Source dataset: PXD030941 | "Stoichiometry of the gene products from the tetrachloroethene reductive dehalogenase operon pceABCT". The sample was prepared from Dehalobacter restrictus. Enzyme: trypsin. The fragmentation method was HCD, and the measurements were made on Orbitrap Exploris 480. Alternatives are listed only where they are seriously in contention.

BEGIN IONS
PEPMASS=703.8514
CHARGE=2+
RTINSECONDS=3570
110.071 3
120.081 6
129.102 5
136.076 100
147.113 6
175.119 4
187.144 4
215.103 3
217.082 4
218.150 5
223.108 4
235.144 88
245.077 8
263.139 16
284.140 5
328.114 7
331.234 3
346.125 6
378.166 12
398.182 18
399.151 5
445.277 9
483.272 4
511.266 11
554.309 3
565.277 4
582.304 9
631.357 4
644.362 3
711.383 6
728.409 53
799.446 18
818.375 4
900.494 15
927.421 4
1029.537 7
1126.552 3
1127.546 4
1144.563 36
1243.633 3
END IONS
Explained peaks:
  147.113 y(1)
  218.150 y(2)
  331.234 y(3)
  445.277 y(4)
  631.357 y(5)
  728.409 y(6)
  799.446 y(7)
  900.494 y(8)
  1029.537 y(9)
  1144.563 y(10)
  1243.633 y(11)
  263.139 b(2)
  378.166 b(3)
  129.102 y(1)-H2O
  711.383 y(6)-NH3
  1126.552 y(10)-H2O
  1127.546 y(10)-NH3
  235.144 a(2)
  215.103 internal VD
  217.082 internal DE-CO
  245.077 internal DE
  284.140 internal PW
  328.114 internal DET-H2O
  346.125 internal DET
  398.182 internal PWN
  511.266 internal PWNL
  582.304 internal PWNLA
  136.076 imm Y
Best hit: YVDETAPWNLAK
Confidence: 0.99
Formula: C65H95N15O20
Theoretical neutral mass: 1405.6878 Da
Precursor mass error: +0.3 ppm
Intensity explained: 91%
Bonds covered: 11 of 11
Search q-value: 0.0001
Source protein: Methionine--tRNA ligase (metG, A0A857DEP2)
Position in protein: 420-431
Taxon: Dehalobacter restrictus
Residues the ladder does not order: none